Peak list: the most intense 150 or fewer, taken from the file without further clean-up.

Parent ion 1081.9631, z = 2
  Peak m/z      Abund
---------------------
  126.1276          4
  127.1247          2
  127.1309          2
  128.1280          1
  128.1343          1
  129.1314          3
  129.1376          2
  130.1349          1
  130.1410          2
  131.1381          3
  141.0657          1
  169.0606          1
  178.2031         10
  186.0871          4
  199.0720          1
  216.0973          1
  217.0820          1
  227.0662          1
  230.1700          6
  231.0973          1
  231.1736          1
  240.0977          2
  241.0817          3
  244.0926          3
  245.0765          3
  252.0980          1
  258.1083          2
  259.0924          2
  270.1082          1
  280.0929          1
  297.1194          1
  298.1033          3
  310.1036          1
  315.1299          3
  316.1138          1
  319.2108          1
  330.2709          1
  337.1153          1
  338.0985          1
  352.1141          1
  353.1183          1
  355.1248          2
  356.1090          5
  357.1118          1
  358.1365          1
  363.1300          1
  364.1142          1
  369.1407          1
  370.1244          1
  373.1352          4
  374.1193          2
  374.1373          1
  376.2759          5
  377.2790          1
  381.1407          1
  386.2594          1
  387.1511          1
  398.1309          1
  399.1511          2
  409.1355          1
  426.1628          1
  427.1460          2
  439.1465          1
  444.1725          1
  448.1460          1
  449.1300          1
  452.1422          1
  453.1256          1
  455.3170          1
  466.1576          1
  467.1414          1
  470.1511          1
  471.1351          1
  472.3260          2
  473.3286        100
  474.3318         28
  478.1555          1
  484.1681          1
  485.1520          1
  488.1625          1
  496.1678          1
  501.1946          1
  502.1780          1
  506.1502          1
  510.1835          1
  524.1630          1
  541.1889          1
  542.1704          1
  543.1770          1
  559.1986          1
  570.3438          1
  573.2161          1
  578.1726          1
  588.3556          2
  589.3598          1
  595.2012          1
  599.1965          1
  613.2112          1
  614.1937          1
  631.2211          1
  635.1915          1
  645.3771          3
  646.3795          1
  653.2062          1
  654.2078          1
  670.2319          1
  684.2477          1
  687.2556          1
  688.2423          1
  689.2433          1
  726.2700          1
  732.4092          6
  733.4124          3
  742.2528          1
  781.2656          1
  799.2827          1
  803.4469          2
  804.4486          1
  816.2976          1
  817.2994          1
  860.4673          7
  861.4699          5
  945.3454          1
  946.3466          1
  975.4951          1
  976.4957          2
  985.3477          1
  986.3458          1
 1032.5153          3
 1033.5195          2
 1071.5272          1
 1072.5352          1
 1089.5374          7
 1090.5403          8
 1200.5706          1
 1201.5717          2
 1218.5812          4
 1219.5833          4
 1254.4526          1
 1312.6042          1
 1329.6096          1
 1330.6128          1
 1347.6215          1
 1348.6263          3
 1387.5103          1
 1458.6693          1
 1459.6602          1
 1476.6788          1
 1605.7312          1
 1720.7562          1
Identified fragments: 376.2759 = y1 +K[TMT6plex], 473.3286 = y2 +P, 588.3556 = y3 +D, 645.3771 = y4 +G, 732.4092 = y5 +S, 803.4469 = y6 +A, 860.4673 = y7 +G, 975.4951 = y8 +D, 1032.5153 = y9 +G, 1089.5374 = y10 +G, 1218.5812 = y11 +E, 1347.6215 = y12 +E, 186.0871 = b2 +AN, 315.1299 = b3 +E, 444.1725 = b4 +E, 559.1986 = b5 +D, 688.2423 = b6 +E, 816.2976 = b7 +Q, 945.3454 = b8 +E, 455.3170 = y2-H2O, 570.3438 = y3-H2O, 1071.5272 = y10-H2O, 1200.5706 = y11-H2O, 1329.6096 = y12-H2O, 169.0606 = b2-NH3, 297.1194 = b3-H2O, 298.1033 = b3-NH3, 426.1628 = b4-H2O, 427.1460 = b4-NH3, 541.1889 = b5-H2O, 542.1704 = b5-NH3, 670.2319 = b6-H2O, 216.0973 = int. GAS, 217.0820 = int. ED-CO, 227.0662 = int. ED-H2O, 231.0973 = int. EE-CO, 240.0977 = int. EQ-H2O, 241.0817 = int. EE-H2O, 244.0926 = int. NE, 245.0765 = int. ED, 258.1083 = int. EQ, 259.0924 = int. EE, 270.1082 = int. GDP, 316.1138 = int. EEG, 355.1248 = int. NEE-H2O, 356.1090 = int. EED-H2O, 369.1407 = int. EQE-H2O, 373.1352 = int. NEE, 374.1193 = int. EED, 387.1511 = int. EQE, 488.1625 = int. NEED, 502.1780 = int. EDEQ, 230.1700 = cleaved tag, 126.1276 = reporter, 127.1247 = reporter, 127.1309 = reporter, 128.1280 = reporter, 128.1343 = reporter, 129.1314 = reporter, 129.1376 = reporter, 130.1349 = reporter, 130.1410 = reporter, 131.1381 = reporter, 231.1736 = cleaved tag isotope, 357.1118 = int. EED-H2O isotope, 374.1373 = int. NEE isotope, 377.2790 = y1 isotope, 474.3318 = y2 isotope, 589.3598 = y3 isotope, 646.3795 = y4 isotope, 689.2433 = b6 isotope, 733.4124 = y5 isotope, 804.4486 = y6 isotope, 861.4699 = y7 isotope, 946.3466 = b8 isotope, 1033.5195 = y9 isotope, 1072.5352 = y10-H2O isotope, 1090.5403 = y10 isotope, 1201.5717 = y11-H2O isotope, 1219.5833 = y11 isotope
Putative peptide: ANEEDEQEEGGDGASGDPK[TMT6plex] - very strong, 99%
Molecular formula: C82[13C]4H132N23[15N]O41
Calculated mass: 2161.9086 Da
Precursor mass error: +1.4 ppm
Bond coverage: 17 of 18
Organism: Mus musculus
Precursor neutral mass: 2161.912 Da

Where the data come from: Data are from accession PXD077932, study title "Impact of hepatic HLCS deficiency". The sample analysed here came from Mus musculus. The sample: run type: fraction series; material: liver; genotype: Hlcs floxed; time: 24 h fasted; tmt mix: eGFP-injected control and iCre-injected Hlcs liver knockout; fraction: 2. Proteins were digested with trypsin. Fragmentation was carried out by HCD, with Orbitrap Fusion Lumos as the instrument.